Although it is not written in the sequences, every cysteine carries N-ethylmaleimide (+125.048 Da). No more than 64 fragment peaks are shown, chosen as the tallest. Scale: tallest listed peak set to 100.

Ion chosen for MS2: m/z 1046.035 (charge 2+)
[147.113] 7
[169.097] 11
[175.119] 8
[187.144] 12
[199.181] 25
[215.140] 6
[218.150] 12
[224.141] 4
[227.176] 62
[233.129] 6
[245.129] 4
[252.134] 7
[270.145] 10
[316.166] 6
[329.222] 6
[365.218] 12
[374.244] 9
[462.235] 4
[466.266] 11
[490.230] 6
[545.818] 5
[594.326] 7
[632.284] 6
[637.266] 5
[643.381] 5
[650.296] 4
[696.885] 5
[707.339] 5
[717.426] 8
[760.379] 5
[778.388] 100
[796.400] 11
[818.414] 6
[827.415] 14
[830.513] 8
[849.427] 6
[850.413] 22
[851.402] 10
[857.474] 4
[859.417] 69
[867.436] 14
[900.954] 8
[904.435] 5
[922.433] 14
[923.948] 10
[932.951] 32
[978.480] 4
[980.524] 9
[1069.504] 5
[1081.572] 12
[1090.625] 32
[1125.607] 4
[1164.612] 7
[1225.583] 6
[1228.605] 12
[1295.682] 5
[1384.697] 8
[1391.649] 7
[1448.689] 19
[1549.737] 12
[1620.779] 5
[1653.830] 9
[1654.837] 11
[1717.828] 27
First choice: ILFPATGYM[+15.9949]TLAW[+15.9949]QTFAK
Est. probability: 90%
Not ruled out: none
Mods: oxidation on M9 and oxidation on W13
Bonds covered: 15 of 17
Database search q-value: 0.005
Residues the ladder does not order: G7-Y8
Annotation:
m/z 147.113: y1
m/z 169.097: int PA
m/z 187.144: int TL-CO
m/z 199.181: a2
m/z 215.140: int TL
m/z 218.150: y2
m/z 227.176: b2
m/z 245.129: int FP
m/z 252.134: int PAT-H2O
m/z 270.145: int PAT
m/z 316.166: int FPA
m/z 365.218: y3
m/z 374.244: b3
m/z 466.266: y4
m/z 490.230: int PATGY
m/z 594.326: y5
m/z 637.266: int PATGYM[+15.9949]
m/z 643.381: b6
m/z 778.388: y6-H2O
m/z 796.400: y6
m/z 827.415: y15-CH4SO^2
m/z 849.427: y7-H2O
m/z 850.413: y7-NH3
m/z 859.417: y15^2
m/z 867.436: y7
m/z 900.954: y16-CH4SO^2
m/z 923.948: y16-H2O^2
m/z 932.951: y16^2
m/z 980.524: y8
m/z 1081.572: y9
m/z 1164.612: y10-CH4SO
m/z 1228.605: y10
m/z 1295.682: b12
m/z 1384.697: y12-CH4SO
m/z 1448.689: y12
m/z 1549.737: y13
m/z 1620.779: y14
m/z 1653.830: y15-CH4SO
m/z 1654.837: y15-CH4SO iso1
m/z 1717.828: y15

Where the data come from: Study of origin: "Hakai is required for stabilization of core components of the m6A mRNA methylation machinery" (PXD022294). Organism(s): Drosophila melanogaster. Recorded for this sample: strain: S2R+; material: cells; genotype: control knockdown (lacZ dsRNA). The peptides result from digestion with trypsin. Recorded with HCD fragmentation (instrument: Q Exactive Plus).